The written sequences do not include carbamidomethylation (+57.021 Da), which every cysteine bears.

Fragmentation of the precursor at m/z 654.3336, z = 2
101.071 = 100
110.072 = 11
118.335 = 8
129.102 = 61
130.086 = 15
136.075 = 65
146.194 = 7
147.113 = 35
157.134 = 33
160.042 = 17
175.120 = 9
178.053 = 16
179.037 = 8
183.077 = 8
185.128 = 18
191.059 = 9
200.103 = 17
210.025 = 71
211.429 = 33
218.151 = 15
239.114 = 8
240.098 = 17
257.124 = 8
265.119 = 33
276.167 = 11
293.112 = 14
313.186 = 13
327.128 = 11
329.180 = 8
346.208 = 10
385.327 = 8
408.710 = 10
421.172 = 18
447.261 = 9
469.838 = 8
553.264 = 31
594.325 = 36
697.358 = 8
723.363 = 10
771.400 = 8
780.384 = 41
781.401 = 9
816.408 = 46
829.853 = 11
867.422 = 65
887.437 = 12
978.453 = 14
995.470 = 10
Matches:
#1 LAQQSGEFTQAK (confident)
Modified residues: none | Calculated mass: 1306.6517 Da | Error: +0.7 ppm | Precursor neutral mass: 1306.653 Da | Cleavage: one end was not made by the enzyme | Order taken from the database: L1-A2
Matched peaks:
101.071,imm(Q)
867.422,y8
129.102,y1-H2O
780.384,y7
594.325,y5
147.113,y1
157.134,a2
553.264,y10-H2O^2+
185.128,b2
421.172,SGEF internal
130.086,y1-NH3
218.151,y2
978.453,y9-NH3
313.186,b3
723.363,y6
995.470,y9
346.208,y3
447.261,y4
329.180,y3-NH3

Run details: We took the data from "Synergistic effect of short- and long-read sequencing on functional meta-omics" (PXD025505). Experimental condition: organism: human gut metagenome; material: feces; clinical group: healthy; extract: protein fraction from sequential DNA/RNA/protein extraction, in-gel tryptic digest. The digesting enzyme was trypsin. Tandem mass spectra were obtained on Q Exactive HF.